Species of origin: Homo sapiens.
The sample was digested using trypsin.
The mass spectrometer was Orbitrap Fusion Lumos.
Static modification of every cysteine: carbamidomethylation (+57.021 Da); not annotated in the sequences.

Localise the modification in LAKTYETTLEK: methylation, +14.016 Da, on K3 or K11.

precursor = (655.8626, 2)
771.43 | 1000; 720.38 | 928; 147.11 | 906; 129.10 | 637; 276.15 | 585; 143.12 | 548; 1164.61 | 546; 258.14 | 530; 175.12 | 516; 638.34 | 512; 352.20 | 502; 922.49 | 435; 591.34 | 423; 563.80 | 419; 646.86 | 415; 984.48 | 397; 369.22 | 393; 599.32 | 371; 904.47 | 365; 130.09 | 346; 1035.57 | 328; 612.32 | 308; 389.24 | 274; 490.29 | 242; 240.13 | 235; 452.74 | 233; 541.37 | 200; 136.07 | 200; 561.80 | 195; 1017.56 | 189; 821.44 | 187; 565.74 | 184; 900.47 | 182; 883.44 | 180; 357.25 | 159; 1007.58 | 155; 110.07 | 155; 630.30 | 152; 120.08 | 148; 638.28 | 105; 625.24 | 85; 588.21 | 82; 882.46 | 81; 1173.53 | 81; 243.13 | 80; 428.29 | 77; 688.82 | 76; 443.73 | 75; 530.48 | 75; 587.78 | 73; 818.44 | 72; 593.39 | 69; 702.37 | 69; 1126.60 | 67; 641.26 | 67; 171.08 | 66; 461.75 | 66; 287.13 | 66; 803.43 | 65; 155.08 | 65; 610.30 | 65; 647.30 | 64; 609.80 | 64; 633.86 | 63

Assigned site K3: LAK[Methyl]TYETTLEK. What is seen for y1 at 147.11, y2 at 276.15 and b10 at 1164.61 fits K3 and does not fit K11.

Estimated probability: 90%
Ion assignments: 147.11 = y1, 129.10 = y1-H2O, 276.15 = y2, 1164.61 = b10, 258.14 = y2-H2O, 922.49 = b8, 591.34 = y5, 563.80 = y9++, 646.86 = precursor-H2O++, 984.48 = y8, 599.32 = y10++, 904.47 = b8-H2O, 130.09 = y1-NH3, 1035.57 = b9, 389.24 = y3, 490.29 = y4, 452.74 = b8-H2O++, 136.07 = Imm-Y, 1017.56 = b9-H2O, 821.44 = b7, 883.44 = y7, 1007.58 = a9, 243.13 = internal LE, 428.29 = b4, 1126.60 = y9, 461.75 = b8++, 803.43 = b7-H2O